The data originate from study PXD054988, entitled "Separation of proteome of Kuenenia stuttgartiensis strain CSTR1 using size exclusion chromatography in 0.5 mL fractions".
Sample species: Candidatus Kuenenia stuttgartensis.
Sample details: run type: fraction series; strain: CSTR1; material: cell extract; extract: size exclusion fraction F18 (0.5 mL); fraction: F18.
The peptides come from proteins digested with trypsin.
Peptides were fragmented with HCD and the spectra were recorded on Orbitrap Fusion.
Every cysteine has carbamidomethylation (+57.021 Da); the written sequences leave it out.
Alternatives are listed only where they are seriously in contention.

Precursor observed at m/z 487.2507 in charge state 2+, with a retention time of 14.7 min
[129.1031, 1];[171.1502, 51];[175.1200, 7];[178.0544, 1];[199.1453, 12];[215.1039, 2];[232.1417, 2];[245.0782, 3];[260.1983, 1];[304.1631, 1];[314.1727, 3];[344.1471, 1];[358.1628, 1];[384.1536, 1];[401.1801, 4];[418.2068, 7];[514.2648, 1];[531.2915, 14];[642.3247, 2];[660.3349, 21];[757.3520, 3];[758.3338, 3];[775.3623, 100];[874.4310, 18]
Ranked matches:
- VVDEINER [0.99]
Modifications: none; Chemical formula: C40H68N12O16; Monoisotopic mass: 972.4876 Da; Share of listed intensity explained: 98%; Observed mass: 972.487 Da; Stretches of unproven order: none
Peak annotations:
775.3623 → y6
171.1502 → a2
660.3349 → y5
874.4310 → y7
531.2915 → y4
199.1453 → b2
175.1200 → y1
418.2068 → y3
401.1801 → y3-NH3
245.0782 → internal DE
314.1727 → b3
757.3520 → y6-H2O
758.3338 → y6-NH3
642.3247 → y5-H2O
215.1039 → internal VD
304.1631 → y2
358.1628 → internal DEI
344.1471 → internal VDE
514.2648 → y4-NH3